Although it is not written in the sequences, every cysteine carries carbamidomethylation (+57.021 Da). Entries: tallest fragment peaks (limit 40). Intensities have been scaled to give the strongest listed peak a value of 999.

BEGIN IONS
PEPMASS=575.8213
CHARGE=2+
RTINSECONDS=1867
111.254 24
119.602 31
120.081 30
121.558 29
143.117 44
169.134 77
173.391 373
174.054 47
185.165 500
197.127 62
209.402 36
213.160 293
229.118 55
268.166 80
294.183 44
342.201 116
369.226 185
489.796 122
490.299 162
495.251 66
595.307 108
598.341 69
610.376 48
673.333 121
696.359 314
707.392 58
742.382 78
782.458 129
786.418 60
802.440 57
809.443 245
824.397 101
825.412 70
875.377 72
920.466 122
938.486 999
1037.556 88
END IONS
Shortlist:
1. LVELTATEFK - confident
Calculated mass: 1149.6281 Da; Error: -0.1 ppm; Intensity explained: 57%; Taxon: Ferrimicrobium acidiphilum
Identified fragments:
m/z 120.08: Imm-F
m/z 185.17: a2
m/z 213.16: b2
m/z 229.12: VE internal
m/z 294.18: y2
m/z 342.20: b3
m/z 595.31: y5
m/z 696.36: y6
m/z 809.44: y7
m/z 920.47: y8-H2O
m/z 938.49: y8
m/z 1037.56: y9

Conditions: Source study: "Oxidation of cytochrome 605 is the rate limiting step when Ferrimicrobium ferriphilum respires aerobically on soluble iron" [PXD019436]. Material from Ferrimicrobium acidiphilum DSM 19497 was analysed. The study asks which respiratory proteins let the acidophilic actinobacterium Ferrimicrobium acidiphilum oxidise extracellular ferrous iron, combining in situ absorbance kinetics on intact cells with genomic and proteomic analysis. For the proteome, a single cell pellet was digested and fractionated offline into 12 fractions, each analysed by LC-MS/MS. Sample details: run type: fraction series; strain: DSM 19497; material: cells; fraction: basic reverse phase fraction 10. The digestion used trypsin. Recorded with HCD fragmentation (instrument: Orbitrap Fusion).